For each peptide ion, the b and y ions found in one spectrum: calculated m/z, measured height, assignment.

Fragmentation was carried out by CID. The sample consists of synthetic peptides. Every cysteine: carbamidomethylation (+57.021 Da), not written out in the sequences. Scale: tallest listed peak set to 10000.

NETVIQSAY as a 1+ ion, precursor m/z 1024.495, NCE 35
910.45 (int. 95) y8;
843.42 (int. 10000) b8;
781.41 (int. 652) y7;
772.38 (int. 3069) b7;
685.35 (int. 2051) b6;
680.36 (int. 1118) y6;
581.29 (int. 2275) y5;
557.29 (int. 2131) b5;
468.21 (int. 1910) y4;
444.21 (int. 1108) b4;
345.14 (int. 258) b3;
340.15 (int. 129) y3

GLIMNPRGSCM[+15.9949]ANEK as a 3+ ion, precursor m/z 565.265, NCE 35
1086.52 (int. 20) b10;
926.49 (int. 121) b9;
912.35 (int. 118) y8;
855.33 (int. 97) y7;
839.46 (int. 77) b8;
782.43 (int. 419) b7;
774.34 (int. 270) b14 2+;
768.30 (int. 146) y6;
762.34 (int. 9683) y13 2+;
705.80 (int. 10000) y12 2+;
640.28 (int. 3601) y11 2+;
626.33 (int. 121) b6;
617.28 (int. 72) b11 2+;
608.27 (int. 163) y5;
583.26 (int. 2330) y10 2+;
543.76 (int. 2235) b10 2+;
534.73 (int. 757) y9 2+;
529.28 (int. 1371) b5;
463.75 (int. 809) b9 2+;
461.24 (int. 161) y4;
428.17 (int. 225) y7 2+;
420.23 (int. 99) b8 2+;
415.24 (int. 483) b4;
390.20 (int. 300) y3;
284.20 (int. 1004) b3;
276.16 (int. 306) y2;
231.12 (int. 84) y4 2+;
171.11 (int. 319) b2

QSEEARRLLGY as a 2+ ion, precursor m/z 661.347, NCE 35
1193.63 (int. 32) y10;
1140.61 (int. 338) b10;
1106.60 (int. 834) y9;
1083.59 (int. 14) b9;
977.55 (int. 643) y8;
970.51 (int. 34) b8;
857.42 (int. 380) b7;
848.51 (int. 2157) y7;
777.47 (int. 396) y6;
701.32 (int. 575) b6;
621.37 (int. 2959) y5;
597.32 (int. 1584) y10 2+;
570.81 (int. 10000) b10 2+;
553.80 (int. 2754) y9 2+;
545.22 (int. 514) b5;
542.30 (int. 1017) b9 2+;
489.28 (int. 8032) y8 2+;
485.76 (int. 919) b8 2+;
474.18 (int. 312) b4;
465.27 (int. 220) y4;
429.21 (int. 1115) b7 2+;
424.76 (int. 8506) y7 2+;
389.24 (int. 322) y6 2+;
352.19 (int. 398) y3;
351.16 (int. 15) b6 2+;
345.14 (int. 296) b3;
311.19 (int. 66) y5 2+;
239.10 (int. 1304) y2;
216.10 (int. 166) b2

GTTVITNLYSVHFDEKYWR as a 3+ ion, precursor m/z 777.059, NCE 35
1548.77 (int. 52) b14;
1433.74 (int. 16) b13;
1286.67 (int. 67) b12;
1279.62 (int. 26) y9;
1180.55 (int. 161) y8;
1136.57 (int. 115) y18 2+;
1086.05 (int. 1042) y17 2+;
1078.03 (int. 488) b18 2+;
1050.55 (int. 416) b10;
1043.49 (int. 850) y7;
985.99 (int. 10000) y15 2+;
984.99 (int. 315) b17 2+;
963.51 (int. 311) b9;
929.45 (int. 8745) y14 2+;
896.43 (int. 416) y6;
878.93 (int. 2908) y13 2+;
839.41 (int. 233) b15 2+;
800.45 (int. 228) b8;
781.40 (int. 232) y5;
765.36 (int. 8394) y11 2+;
717.37 (int. 238) b13 2+;
687.37 (int. 1301) b7;
683.83 (int. 1289) y10 2+;
652.36 (int. 362) y4;
640.31 (int. 627) y9 2+;
590.78 (int. 812) y8 2+;
573.32 (int. 633) b6;
524.26 (int. 187) y3;
522.25 (int. 168) y7 2+;
472.28 (int. 656) b5;
391.20 (int. 236) y5 2+;
361.20 (int. 192) y2;
359.19 (int. 460) b4;
260.12 (int. 105) b3

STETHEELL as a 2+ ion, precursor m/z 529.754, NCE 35
971.47 (int. 31) y8;
927.41 (int. 10000) b8;
870.42 (int. 1479) y7;
814.32 (int. 4585) b7;
741.38 (int. 504) y6;
685.28 (int. 349) b6;
640.33 (int. 210) y5;
556.24 (int. 370) b5;
503.27 (int. 640) y4;
486.24 (int. 249) y8 2+;
464.21 (int. 5942) b8 2+;
435.71 (int. 278) y7 2+;
419.18 (int. 147) b4;
407.66 (int. 428) b7 2+;
374.23 (int. 151) y3;
371.19 (int. 82) y6 2+;
343.14 (int. 18) b6 2+;
320.67 (int. 23) y5 2+;
318.13 (int. 98) b3;
245.19 (int. 1860) y2;
189.09 (int. 414) b2

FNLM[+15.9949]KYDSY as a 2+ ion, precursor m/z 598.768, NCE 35
1049.46 (int. 685) y8;
1015.46 (int. 5806) b8;
935.42 (int. 7939) y7;
928.42 (int. 5352) b7;
822.33 (int. 5117) y6;
813.40 (int. 2231) b6;
675.30 (int. 3027) y5;
650.33 (int. 862) b5;
547.20 (int. 726) y4;
525.23 (int. 1088) y8 2+;
522.24 (int. 2720) b4;
508.23 (int. 10000) b8 2+;
468.21 (int. 4163) y7 2+;
464.72 (int. 718) b7 2+;
411.67 (int. 287) y6 2+;
407.20 (int. 539) b6 2+;
384.14 (int. 848) y3;
375.20 (int. 1959) b3;
338.15 (int. 840) y5 2+;
269.11 (int. 3577) y2;
262.12 (int. 6738) b2;
182.08 (int. 2659) y1

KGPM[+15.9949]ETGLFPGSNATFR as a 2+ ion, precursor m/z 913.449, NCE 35
1697.80 (int. 144) y16;
1651.78 (int. 241) b16;
1640.77 (int. 36) y15;
1543.72 (int. 114) y14;
1504.71 (int. 43) b15;
1403.66 (int. 70) b14;
1396.69 (int. 566) y13;
1332.63 (int. 106) b13;
1267.64 (int. 1891) y12;
1218.58 (int. 88) b12;
1166.60 (int. 2227) y11;
1131.55 (int. 69) b11;
1109.57 (int. 543) y10;
1074.53 (int. 92) b10;
996.49 (int. 3586) y9;
977.48 (int. 1511) b9;
849.42 (int. 10000) y8;
849.40 (int. 10000) y16 2+;
830.41 (int. 629) b8;
826.39 (int. 87) b16 2+;
820.89 (int. 1082) y15 2+;
772.36 (int. 352) y14 2+;
752.37 (int. 456) y7;
717.32 (int. 158) b7;
702.33 (int. 271) b14 2+;
695.35 (int. 313) y6;
660.30 (int. 259) b6;
634.33 (int. 133) y12 2+;
608.32 (int. 215) y5;
566.28 (int. 48) b11 2+;
559.25 (int. 233) b5;
555.29 (int. 343) y10 2+;
494.27 (int. 264) y4;
489.24 (int. 32) b9 2+;
430.21 (int. 63) b4;
425.21 (int. 59) y8 2+;
423.24 (int. 225) y3;
322.19 (int. 80) y2;
283.18 (int. 14) b3

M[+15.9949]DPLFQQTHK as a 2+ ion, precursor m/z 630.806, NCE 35
1114.50 (int. 282) b9;
1113.57 (int. 65) y9;
998.54 (int. 2151) y8;
977.44 (int. 143) b8;
901.49 (int. 270) y7;
876.39 (int. 1235) b7;
788.40 (int. 1454) y6;
748.33 (int. 233) b6;
641.34 (int. 486) y5;
620.27 (int. 597) b5;
557.75 (int. 275) b9 2+;
557.29 (int. 275) y9 2+;
513.28 (int. 398) y4;
499.77 (int. 10000) y8 2+;
473.21 (int. 418) b4;
451.25 (int. 91) y7 2+;
394.71 (int. 80) y6 2+;
385.22 (int. 238) y3;
360.12 (int. 153) b3;
321.17 (int. 22) y5 2+;
284.17 (int. 168) y2;
263.07 (int. 475) b2

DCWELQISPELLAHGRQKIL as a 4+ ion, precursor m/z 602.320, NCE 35
1484.71 (int. 9) b12;
1461.85 (int. 17) y13;
1371.62 (int. 18) b11;
1129.50 (int. 25) b9;
1081.54 (int. 68) b18 2+;
1066.10 (int. 25) y18 2+;
1035.64 (int. 190) y9;
1032.45 (int. 501) b8;
1017.50 (int. 151) b17 2+;
953.47 (int. 72) b16 2+;
945.41 (int. 2064) b7;
922.56 (int. 140) y8;
875.42 (int. 180) b15 2+;
851.52 (int. 131) y7;
846.91 (int. 356) b14 2+;
832.33 (int. 6328) b6;
764.42 (int. 514) y19 3+;
721.37 (int. 1234) b18 3+;
714.46 (int. 864) y6;
704.27 (int. 3237) b5;
678.67 (int. 668) b17 3+;
657.44 (int. 615) y5;
649.05 (int. 1682) y17 3+;
639.39 (int. 842) y11 2+;
606.03 (int. 132) y16 3+;
591.19 (int. 5605) b4;
574.87 (int. 4485) y10 2+;
568.34 (int. 1091) y15 3+;
525.65 (int. 1962) y14 3+;
518.32 (int. 4231) y9 2+;
501.34 (int. 591) y4;
462.14 (int. 1532) b3;
458.95 (int. 10000) y12 3+;
426.59 (int. 271) y11 3+;
426.26 (int. 271) y7 2+;
373.28 (int. 547) y3;
329.22 (int. 589) y5 2+;
308.19 (int. 47) y8 3+;
276.06 (int. 5659) b2;
251.17 (int. 74) y4 2+;
245.19 (int. 400) y2;
238.83 (int. 42) y6 3+;
187.14 (int. 88) y3 2+